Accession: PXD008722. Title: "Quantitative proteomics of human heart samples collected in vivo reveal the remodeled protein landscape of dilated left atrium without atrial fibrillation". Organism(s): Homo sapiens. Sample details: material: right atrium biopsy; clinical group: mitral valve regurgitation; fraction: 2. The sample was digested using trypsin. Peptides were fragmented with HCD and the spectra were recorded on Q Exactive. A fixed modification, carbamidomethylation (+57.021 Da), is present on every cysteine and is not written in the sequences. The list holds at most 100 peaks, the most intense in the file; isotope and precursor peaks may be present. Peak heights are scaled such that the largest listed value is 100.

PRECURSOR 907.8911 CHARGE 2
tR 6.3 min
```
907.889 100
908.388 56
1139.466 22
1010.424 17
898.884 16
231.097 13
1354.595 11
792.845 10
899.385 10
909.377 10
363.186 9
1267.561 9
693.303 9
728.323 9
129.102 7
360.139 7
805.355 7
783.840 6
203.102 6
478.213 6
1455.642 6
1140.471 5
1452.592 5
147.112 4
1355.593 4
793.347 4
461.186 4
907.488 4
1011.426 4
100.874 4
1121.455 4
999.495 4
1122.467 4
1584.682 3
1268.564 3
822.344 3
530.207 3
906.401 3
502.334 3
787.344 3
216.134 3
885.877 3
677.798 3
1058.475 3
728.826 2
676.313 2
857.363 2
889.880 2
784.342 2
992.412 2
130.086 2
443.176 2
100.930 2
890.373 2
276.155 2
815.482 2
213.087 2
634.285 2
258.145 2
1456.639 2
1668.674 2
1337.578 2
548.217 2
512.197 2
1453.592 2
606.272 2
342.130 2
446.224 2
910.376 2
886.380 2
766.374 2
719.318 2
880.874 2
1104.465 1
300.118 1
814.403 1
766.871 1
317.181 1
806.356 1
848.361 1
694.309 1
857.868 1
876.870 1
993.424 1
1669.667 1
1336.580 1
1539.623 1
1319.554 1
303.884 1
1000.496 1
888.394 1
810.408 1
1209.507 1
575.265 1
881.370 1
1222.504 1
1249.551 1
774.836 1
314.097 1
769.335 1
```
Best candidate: TEETSKETSESQDSEK (confident, 99%)
Calculated mass: 1813.7701 Da
Bonds covered: 14 of 15
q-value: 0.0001
Peak assignments:
147.112 y1
276.155 y2
363.186 y3
478.213 y4
606.272 y5
693.303 y6
822.344 y7
1010.424 y9
1139.466 y10
1267.561 y11
634.285 y11^2
1354.595 y12
677.798 y12^2
1455.642 y13
728.323 y13^2
1584.682 y14
792.845 y14^2
857.363 y15^2
231.097 b2
360.139 b3
461.186 b4
548.217 b5
676.313 b6
805.355 b7
1209.507 b11
1337.578 b12
1452.592 b13
1539.623 b14
1668.674 b15
129.102 y1-H2O
130.086 y1-NH3
258.145 y2-H2O
992.412 y9-H2O
1121.455 y10-H2O
1249.551 y11-H2O
1336.580 y12-H2O
719.318 y13-H2O^2
783.840 y14-H2O^2
848.361 y15-H2O^2
213.087 b2-H2O
342.130 b3-H2O
443.176 b4-H2O
530.207 b5-H2O
787.344 b7-H2O
888.394 b8-H2O
1104.465 b10-H2O
1319.554 b12-H2O
203.102 a2
898.884 prec-H2O^2
907.889 prec^2
216.134 int(SK)
317.181 int(TSK)
446.224 int(ETSK)
694.309 y6 13C
728.826 y13^2 13C
784.342 y14-H2O^2 13C
793.347 y14^2 13C
806.356 b7 13C
857.868 y15^2 13C
899.385 prec-H2O^2 13C
908.388 prec^2 13C
1011.426 y9 13C
1122.467 y10-H2O 13C
1140.471 y10 13C
1268.564 y11 13C
1355.593 y12 13C
1453.592 b13 13C
1456.639 y13 13C
1669.667 b15 13C